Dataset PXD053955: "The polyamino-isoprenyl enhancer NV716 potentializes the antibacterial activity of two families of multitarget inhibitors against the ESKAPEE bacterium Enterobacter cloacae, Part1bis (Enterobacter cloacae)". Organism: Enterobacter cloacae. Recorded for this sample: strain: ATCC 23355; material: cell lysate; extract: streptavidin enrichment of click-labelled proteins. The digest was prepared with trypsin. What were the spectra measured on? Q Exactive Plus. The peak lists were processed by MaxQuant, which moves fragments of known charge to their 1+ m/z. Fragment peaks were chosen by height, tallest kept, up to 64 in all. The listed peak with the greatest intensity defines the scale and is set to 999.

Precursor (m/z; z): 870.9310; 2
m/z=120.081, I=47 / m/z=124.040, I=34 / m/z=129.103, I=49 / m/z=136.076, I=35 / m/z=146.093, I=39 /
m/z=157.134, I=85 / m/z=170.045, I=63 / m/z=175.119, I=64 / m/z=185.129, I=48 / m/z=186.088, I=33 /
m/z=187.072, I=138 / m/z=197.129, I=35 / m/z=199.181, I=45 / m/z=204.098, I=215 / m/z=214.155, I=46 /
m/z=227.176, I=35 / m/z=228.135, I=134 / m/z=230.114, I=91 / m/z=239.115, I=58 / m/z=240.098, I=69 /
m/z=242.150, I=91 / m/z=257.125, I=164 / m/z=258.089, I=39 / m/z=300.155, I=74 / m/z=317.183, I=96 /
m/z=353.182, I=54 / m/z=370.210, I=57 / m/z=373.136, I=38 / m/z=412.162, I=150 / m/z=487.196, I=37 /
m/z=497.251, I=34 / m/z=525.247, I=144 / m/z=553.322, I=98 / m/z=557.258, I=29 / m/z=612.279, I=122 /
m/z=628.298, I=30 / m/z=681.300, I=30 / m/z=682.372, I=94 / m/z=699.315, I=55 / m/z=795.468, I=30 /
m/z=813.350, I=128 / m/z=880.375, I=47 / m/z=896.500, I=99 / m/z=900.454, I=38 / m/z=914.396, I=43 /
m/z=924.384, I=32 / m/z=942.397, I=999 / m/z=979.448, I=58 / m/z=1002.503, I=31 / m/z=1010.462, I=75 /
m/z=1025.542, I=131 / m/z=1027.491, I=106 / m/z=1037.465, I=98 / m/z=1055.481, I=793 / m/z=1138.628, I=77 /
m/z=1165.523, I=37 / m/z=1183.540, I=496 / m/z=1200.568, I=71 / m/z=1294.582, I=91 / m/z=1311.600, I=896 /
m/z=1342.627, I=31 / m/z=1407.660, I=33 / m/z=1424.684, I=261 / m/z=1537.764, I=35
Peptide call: (-17.03)-QYHLSSNEIQQIINA
Conf.: firm
Modified residues: cyclisation to pyroglutamate on the N-terminus | Elemental formula: C76H117N21O26 | Theoretical neutral mass: 1739.8479 Da | Precursor mass error: -0.2 ppm | Backbone bonds with an ion: 11 of 14 | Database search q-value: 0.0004 | Observed mass: 1739.847 Da | Order not shown by the fragments: Q1-H3, N14-A15
Assigned peaks:
y2	204.098
y3	317.183
b3	412.162
b4	525.247
b5	612.279
b6	699.315
b7	813.350
b8	942.397
b9	1055.481
b10	1183.540
b11	1311.600
b12	1424.684
b13	1537.764
y2-H2O	186.088
y2-NH3	187.072
y3-NH3	300.155
b6-H2O	681.300
b8-H2O	924.384
b9-H2O	1037.465
b10-H2O	1165.523
b11-NH3	1294.582
b12-NH3	1407.660
a4	497.251
a8	914.396
a9	1027.491
int(II-CO)	199.181
int(IQ-CO)	214.155
int(II)	227.176
int(IN)	228.135
int(IQ)	242.150
int(QQ)	257.125
int(IQQ)	370.210
immonium Y	136.076